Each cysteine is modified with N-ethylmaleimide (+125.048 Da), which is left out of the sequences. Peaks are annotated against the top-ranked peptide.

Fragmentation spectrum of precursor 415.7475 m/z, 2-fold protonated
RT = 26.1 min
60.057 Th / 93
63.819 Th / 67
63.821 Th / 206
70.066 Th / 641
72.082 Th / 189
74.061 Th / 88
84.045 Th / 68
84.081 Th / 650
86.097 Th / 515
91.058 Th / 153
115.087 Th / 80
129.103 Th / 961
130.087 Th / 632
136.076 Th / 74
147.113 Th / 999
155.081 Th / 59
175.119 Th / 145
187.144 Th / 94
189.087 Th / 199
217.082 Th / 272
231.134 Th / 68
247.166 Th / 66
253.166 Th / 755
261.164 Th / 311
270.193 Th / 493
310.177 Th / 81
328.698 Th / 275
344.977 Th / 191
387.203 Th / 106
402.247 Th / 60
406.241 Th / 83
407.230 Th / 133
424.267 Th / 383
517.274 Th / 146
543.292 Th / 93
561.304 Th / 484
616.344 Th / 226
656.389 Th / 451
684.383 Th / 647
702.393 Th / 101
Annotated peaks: 147.113: y1 +K, 310.177: y2 +Y, 407.230: y3 +P, 561.304: y5 +PG, 270.193: b2 +IR, 424.267: b4 +PG, 261.164: b5^2 +P, 684.383: b6 +Y, 129.103: y1-H2O, 130.087: y1-NH3, 253.166: b2-NH3, 656.389: a6, 155.081: internal PG, 70.066: imm(P), 84.081: imm(K-NH3), 86.097: imm(L/I), 136.076: imm(Y)
Peptide candidates:
1. IRPGPYK: firm
Molecular formula: C39H63N11O9; Calculated mass: 829.4810 Da; Bond coverage: 4 of 6; Source protein: Transmembrane 9 superfamily member (TM9SF2, Q9VIK1); Position in protein: 94-100; Stretches of unproven order: I1-R2, P3-G4

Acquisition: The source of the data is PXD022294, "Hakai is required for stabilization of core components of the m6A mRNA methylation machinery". Sample species: Drosophila melanogaster. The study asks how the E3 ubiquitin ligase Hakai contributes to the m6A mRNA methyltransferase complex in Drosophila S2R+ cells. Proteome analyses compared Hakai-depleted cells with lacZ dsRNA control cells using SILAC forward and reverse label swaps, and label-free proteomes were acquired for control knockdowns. Conditions of this sample: strain: S2R+; material: cells; genotype: control knockdown (lacZ dsRNA). Protease for the digest: trypsin. Acquired on Q Exactive Plus with HCD.